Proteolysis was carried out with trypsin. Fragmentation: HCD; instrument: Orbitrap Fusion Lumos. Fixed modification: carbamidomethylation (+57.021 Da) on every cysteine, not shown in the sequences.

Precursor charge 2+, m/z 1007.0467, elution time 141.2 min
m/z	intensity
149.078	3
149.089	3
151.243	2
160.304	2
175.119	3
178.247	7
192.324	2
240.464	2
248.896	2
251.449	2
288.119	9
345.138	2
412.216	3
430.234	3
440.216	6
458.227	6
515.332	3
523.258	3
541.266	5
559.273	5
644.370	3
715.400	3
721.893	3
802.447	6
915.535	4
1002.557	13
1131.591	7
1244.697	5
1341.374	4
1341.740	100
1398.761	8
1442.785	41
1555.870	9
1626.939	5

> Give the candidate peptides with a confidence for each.
1) GISEAITPLESLSAEQLVR	almost certain

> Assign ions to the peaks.
  175.119 y(1)
  288.119 internal SEA
  440.216 b(5)-H2O
  458.227 b(5)
  515.332 y(4)
  644.370 y(5)
  715.400 y(6)
  721.893 y(13) 2+
  802.447 y(7)
  915.535 y(8)
  1002.557 y(9)
  1131.591 y(10)
  1244.697 y(11)
  1341.740 y(12)
  1442.785 y(13)
  1555.870 y(14)

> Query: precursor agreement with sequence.
The theoretical value, m/z 1007.0468, yields a relative error of -0.1 ppm.

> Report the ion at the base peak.
m/z 1341.740 is identified as y(12), representing the last 12 residues (PLESLSAEQLVR), charge 1+.

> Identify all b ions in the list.
b5.